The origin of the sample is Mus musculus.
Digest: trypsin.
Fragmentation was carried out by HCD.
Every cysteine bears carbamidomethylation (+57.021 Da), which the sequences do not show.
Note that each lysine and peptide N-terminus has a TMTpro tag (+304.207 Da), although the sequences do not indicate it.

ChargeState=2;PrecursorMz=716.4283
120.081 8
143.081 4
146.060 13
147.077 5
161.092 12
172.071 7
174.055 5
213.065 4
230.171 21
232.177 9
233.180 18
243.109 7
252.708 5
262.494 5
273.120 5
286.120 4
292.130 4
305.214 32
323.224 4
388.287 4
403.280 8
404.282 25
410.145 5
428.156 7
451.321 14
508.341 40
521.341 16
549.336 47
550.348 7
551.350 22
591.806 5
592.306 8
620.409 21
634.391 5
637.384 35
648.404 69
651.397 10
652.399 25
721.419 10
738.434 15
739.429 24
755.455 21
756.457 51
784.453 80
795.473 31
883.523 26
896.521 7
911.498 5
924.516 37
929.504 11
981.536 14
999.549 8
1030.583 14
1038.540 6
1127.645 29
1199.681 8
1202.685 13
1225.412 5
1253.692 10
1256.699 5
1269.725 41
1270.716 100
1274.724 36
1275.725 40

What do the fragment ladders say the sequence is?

Converting the precursor at m/z 716.4283 (2+) to neutral mass gives 1430.842 Da.

The y ladder begins at 19.018 (water plus a proton) and is read from the C-terminus:
y1 451.321: +432.303 = K(+304.21)
y2 508.341: +57.020 = G
y3 637.384: +129.043 = E
y4 784.453: +147.069 = F
y5 883.523: +99.070 = V
y6 1030.583: +147.060 = F
From the final y ion to the full peptide (MH+): 401.27 = P with the terminal +304.21

b fragments, read from the N-terminus, starting with one proton (1.007):
b2 549.336: +548.329 = possibly F + P, or L/I + M, after taking off the terminal +304.21
b3 648.404: +99.068 = V
b4 795.473: +147.069 = F
b5 924.516: +129.043 = E
b6 981.536: +57.020 = G
Going from the last b ion to the whole peptide (MH+ minus water): 432.30 = K(+304.21)

Match = PFVFEGK, mass (calc.) = 1430.842 Da.

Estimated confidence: firm
Labelled peaks: 120.081 [immonium F], 305.214 [cleaved tag], 451.321 [y1], 508.341 [y2], 521.341 [a2], 549.336 [b2], 620.409 [a3], 637.384 [y3], 648.404 [b3], 784.453 [y4], 795.473 [b4], 883.523 [y5], 896.521 [a5], 924.516 [b5], 981.536 [b6], 1030.583 [y6]